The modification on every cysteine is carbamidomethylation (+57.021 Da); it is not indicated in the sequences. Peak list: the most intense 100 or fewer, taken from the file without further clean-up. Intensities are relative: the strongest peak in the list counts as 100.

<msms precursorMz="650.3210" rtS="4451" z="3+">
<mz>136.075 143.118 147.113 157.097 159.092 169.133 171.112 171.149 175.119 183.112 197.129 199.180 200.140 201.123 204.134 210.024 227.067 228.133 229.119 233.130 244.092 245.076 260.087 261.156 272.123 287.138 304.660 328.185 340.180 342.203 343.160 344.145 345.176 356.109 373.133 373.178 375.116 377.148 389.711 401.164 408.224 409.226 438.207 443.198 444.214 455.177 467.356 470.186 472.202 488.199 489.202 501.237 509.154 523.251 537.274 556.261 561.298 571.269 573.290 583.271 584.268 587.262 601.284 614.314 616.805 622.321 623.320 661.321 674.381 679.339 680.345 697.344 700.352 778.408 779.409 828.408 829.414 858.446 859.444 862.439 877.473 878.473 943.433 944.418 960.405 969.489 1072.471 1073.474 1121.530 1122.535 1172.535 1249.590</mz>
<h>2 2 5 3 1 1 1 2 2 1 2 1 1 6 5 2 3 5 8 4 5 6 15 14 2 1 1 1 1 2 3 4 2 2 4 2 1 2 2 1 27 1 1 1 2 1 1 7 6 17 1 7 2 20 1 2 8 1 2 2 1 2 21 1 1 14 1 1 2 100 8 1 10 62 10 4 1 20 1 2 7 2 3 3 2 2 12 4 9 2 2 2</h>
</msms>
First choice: SGDIDIVQDEVVGVDFGGK, 99%
Modified residues: none
Elemental formula: C84H133N21O32
Precursor error: -0.7 ppm
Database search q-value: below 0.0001
Source protein: Rieske domain-containing protein (SMACR_09295, A0A8S9A1D5)
Taxon: Sordaria macrospora
Measured neutral mass: 1947.941 Da
Order taken from the database: S1-D3, I4-D5
Fragment assignments: 147.113 y1; 157.097 int VG; 200.140 int VQ-CO; 201.123 int DI-CO; 204.134 y2; 227.067 int DE-H2O; 228.133 int VQ; 229.119 int DI; 244.092 int QD; 245.076 int DE; 260.087 b3; 261.156 y3; 272.123 int GVD; 328.185 int DIV; 342.203 int IDI; 343.160 int VQD; 344.145 int DID; 373.133 int QDE; 377.148 int DFGG; 389.711 y8++; 401.164 int GDID; 408.224 y4; 409.226 y4 13C; 470.186 b5-H2O; 472.202 int VQDE; 488.199 b5; 489.202 b5 13C; 523.251 y5; 573.290 a6; 583.271 b6-H2O; 601.284 b6; 622.321 y6; 623.320 y6 13C; 661.321 y7-H2O; 679.339 y7; 680.345 y7 13C; 700.352 b7; 778.408 y8; 779.409 y8 13C; 828.408 b8; 829.414 b8 13C; 877.473 y9; 878.473 y9 13C; 943.433 b9; 1072.471 b10; 1073.474 b10 13C; 1121.530 y11; 1122.535 y11 13C; 1249.590 y12

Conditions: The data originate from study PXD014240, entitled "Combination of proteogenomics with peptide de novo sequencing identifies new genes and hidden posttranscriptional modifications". Sample: Sordaria macrospora. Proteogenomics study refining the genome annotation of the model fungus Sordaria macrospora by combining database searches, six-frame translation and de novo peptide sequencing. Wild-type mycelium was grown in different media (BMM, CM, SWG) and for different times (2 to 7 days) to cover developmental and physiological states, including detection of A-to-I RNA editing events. Sample details: strain: R19027 (wild type); genotype: wild type; genome: PRJNA391581; material: mycelium; time: 7 days; medium: BMM liquid medium; method: trypsin digestion, pH 8. Digestion protease: trypsin.